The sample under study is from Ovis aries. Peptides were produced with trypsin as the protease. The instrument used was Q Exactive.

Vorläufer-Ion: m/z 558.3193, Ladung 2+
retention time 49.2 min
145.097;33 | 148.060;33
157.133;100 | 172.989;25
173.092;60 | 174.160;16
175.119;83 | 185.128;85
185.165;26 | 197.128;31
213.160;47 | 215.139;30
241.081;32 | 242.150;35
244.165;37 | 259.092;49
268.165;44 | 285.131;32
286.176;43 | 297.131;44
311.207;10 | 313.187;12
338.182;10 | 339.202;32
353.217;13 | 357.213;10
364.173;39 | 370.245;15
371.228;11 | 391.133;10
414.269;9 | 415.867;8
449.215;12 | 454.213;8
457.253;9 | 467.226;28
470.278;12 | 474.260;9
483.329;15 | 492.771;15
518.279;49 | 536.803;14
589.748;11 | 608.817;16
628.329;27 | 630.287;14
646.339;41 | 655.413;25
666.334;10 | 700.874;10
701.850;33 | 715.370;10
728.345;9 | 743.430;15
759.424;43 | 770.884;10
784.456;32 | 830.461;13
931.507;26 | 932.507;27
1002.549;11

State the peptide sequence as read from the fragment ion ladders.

For precursor m/z 558.3193 and charge 2+: neutral mass 1114.624 Da.

y ions in order from the C-terminus, measured from water plus a proton (19.018):
y1 148.060: +129.042 = E
y ion 518.279: +370.219 = residues left unassigned
y ion 646.339: +128.060 = Q
y ion 759.424: +113.085 = L/I
y ion 830.461: +71.037 = A
y ion 931.507: +101.046 = T
y ion 1002.549: +71.042 = A
MH+ exceeds the last y ion by 113.08, corresponding to L/I

The b-ion series, read from the N-terminus, with a start of 1.007 (one proton):
b2 185.128: +184.121 = a gap consistent with A + L/I
b3 286.176: +101.048 = T
b4 357.213: +71.037 = A

That gives LATALQ[gap 370.219]E; these steps do not settle the rest. L stands for leucine or isoleucine, which have the same mass.

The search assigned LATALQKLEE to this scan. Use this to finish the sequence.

KLE accounts for the 370.219 gap (calc. 370.222).
Calculated mass 1114.623 Da; observed 1114.624 Da.

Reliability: near certain, 99%
Labelled peaks: 148.06 is y1, 157.13 is a2, 185.13 is b2, 259.09 is y2-H2O, 268.17 is b3-H2O, 286.18 is b3, 313.19 is internal-ALQ, 339.20 is b4-H2O, 353.22 is internal-KLE-H2O, 357.21 is b4, 370.25 is internal-LQK, 371.23 is internal-KLE, 457.25 is y8-H2O(2+), 483.33 is internal-LQKL, 492.77 is y9-H2O(2+), 518.28 is y4, 628.33 is y5-H2O, 646.34 is y5, 759.42 is y6, 830.46 is y7, 931.51 is y8, 932.51 is y8 M+1, 1002.55 is y9